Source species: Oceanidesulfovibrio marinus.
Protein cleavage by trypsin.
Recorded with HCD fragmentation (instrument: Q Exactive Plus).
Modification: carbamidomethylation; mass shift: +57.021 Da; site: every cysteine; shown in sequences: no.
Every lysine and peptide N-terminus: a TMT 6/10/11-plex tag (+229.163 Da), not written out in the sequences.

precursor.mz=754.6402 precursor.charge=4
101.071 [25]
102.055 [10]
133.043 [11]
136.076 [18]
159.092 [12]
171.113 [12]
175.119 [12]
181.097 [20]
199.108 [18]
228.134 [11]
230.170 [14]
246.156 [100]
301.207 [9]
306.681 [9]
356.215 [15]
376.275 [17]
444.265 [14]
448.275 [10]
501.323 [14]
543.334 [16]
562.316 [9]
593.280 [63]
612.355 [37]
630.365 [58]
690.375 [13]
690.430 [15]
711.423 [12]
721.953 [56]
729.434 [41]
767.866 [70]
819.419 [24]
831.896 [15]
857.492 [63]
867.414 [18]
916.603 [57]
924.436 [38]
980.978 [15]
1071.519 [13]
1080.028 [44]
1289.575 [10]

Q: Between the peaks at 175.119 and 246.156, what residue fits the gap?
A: A residue mass of 71.037, that of alanine (A), matches the observed gap of 71.037.

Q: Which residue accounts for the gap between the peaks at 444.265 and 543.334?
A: That is a gap of 99.069, so it matches valine (V) (residue mass 99.068).

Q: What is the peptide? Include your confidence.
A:
#1 VDVSVQPTINAQPTVVFGCRPCDAR (confidence 0.99)

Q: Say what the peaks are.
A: 246.156 -> y_2, 767.866 -> y_13++, 857.492 -> b_6, 630.365 -> b_4, 1080.028 -> y_19++, 729.434 -> b_5, 924.436 -> y_16++, 612.355 -> b_4-H2O, 101.071 -> Imm-Q, 181.097 -> y_3++, 867.414 -> y_15++, 199.108 -> PT internal, 543.334 -> b_3, 980.978 -> y_17++, 831.896 -> y_14++, 444.265 -> b_2, 230.170 -> tag ion, 1071.519 -> y_19-NH3++, 171.113 -> PT-CO internal, 711.423 -> b_5-H2O, 175.119 -> y_1, 133.043 -> Imm-C(cam), 228.134 -> VQ internal

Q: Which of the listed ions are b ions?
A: b2, b3, b4, b5 and b6.

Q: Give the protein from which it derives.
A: Hydrogenase (E8L03_07150, A0ABX6NDP6), residues 83 to 107.

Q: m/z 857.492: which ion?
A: m/z: 857.492 | Ion: b_6 | Description: the first 6 residues (VDVSVQ), charge 1+